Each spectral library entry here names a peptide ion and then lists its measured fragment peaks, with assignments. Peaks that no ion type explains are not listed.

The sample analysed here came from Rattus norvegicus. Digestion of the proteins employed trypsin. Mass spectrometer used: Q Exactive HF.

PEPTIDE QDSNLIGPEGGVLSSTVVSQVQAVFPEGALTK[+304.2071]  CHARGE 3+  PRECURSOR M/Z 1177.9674
216.098 48 a2
227.103 33 internal PE
284.124 39 internal GPE
299.171 67 internal VQA
315.166 55 internal SNL
355.161 48 internal PEGA
428.141 36 b4-NH3
430.193 41 internal DSNL
451.320 159 y1
468.242 31 internal PEGAL
541.225 138 b5-NH3
552.368 222 y2
558.252 94 b5
643.341 32 a6
654.308 59 b6-NH3
665.452 156 y3
671.336 153 b6
728.357 32 b7
736.489 56 y4
793.510 176 y5
922.553 58 y6
1001.595 55 y7-H2O
1019.606 999 y7
1166.673 524 y8
1167.564 72 b12
1265.745 101 y9
1280.648 86 b13
1336.781 71 y10
1367.678 39 b14
1464.841 55 y11
1537.749 42 b16-H2O
1636.817 70 b17-H2O
ID confidence: 99%